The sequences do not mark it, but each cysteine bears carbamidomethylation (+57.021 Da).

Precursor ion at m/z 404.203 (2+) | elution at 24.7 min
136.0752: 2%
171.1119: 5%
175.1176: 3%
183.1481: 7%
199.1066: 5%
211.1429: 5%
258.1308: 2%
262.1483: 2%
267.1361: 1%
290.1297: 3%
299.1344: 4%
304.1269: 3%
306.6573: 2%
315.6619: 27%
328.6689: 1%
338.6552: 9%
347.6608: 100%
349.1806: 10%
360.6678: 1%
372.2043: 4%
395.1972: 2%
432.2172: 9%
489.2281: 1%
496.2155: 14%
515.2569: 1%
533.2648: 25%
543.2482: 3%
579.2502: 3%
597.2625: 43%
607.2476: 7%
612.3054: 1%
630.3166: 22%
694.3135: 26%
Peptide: LPTM[Oxidation]SSR
Posterior probability: 99%
Mods: oxidation on M4
Molecular formula: C32H58N10O12S
Calculated monoisotopic mass: 806.3956 Da
Matched intensity: 93%
Source protein: Transmembrane protein 79 (TMEM79, Q9BSE2)
Location: 229-235
Fragment annotation: int. PT-CO (171.1119), y_1 (175.1176), a_2 (183.1481), int. PT (199.1066), b_2 (211.1429), y_2 (262.1483), y_5-CH4SO(2+) (267.1361), y_5-H2O(2+) (290.1297), y_5(2+) (299.1344), y_6-CH4SO(2+) (315.6619), y_6-H2O(2+) (338.6552), y_6(2+) (347.6608), y_3 (349.1806), p-CH4SO(2+) (372.2043), p-H2O(2+) (395.1972), y_4-CH4SO (432.2172), y_4 (496.2155), y_5-CH4SO (533.2648), y_5-H2O (579.2502), y_5 (597.2625), y_6-CH4SO (630.3166), y_6 (694.3135)

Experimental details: The sample analysed here came from Homo sapiens. The protein sample was treated with trypsin for digestion. Acquired with HCD fragmentation.